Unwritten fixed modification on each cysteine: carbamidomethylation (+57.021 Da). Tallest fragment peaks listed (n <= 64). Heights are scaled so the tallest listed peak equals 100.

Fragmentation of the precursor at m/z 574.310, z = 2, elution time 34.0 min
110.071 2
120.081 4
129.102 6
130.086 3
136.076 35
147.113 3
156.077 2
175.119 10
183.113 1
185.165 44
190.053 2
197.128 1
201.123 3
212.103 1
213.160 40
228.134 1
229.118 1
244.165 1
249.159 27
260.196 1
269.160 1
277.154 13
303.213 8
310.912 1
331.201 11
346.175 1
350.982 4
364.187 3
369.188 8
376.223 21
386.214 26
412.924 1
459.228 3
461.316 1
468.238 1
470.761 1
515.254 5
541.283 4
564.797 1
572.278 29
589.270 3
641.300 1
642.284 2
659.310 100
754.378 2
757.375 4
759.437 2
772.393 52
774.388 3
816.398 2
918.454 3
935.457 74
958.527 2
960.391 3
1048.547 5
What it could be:
  VLYLSGEPNR 0.99
Modified residues: none
Explained intensity: 86%
Backbone bonds with an ion: 8 of 9
From protein: Methylenetetrahydrofolate reductase (NADPH) (MTHFR, P42898)
Taxon: Homo sapiens
Order not shown by the fragments: P8-N9
Peak labels: 175.12 = y(1); 386.21 = y(3); 515.25 = y(4); 572.28 = y(5); 659.31 = y(6); 772.39 = y(7); 935.46 = y(8); 1048.55 = y(9); 213.16 = b(2); 376.22 = b(3); 369.19 = y(3)-NH3; 641.30 = y(6)-H2O; 642.28 = y(6)-NH3; 754.38 = y(7)-H2O; 459.23 = y(8)-H2O^2; 185.17 = a(2); 183.11 = internal LS-H2O; 201.12 = internal LS; 212.10 = internal PN; 249.16 = internal LY-CO; 277.15 = internal LY; 346.18 = internal YLS-H2O; 364.19 = internal YLS; 136.08 = imm(Y)

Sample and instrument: Sample organism: Homo sapiens. Fragmentation by HCD.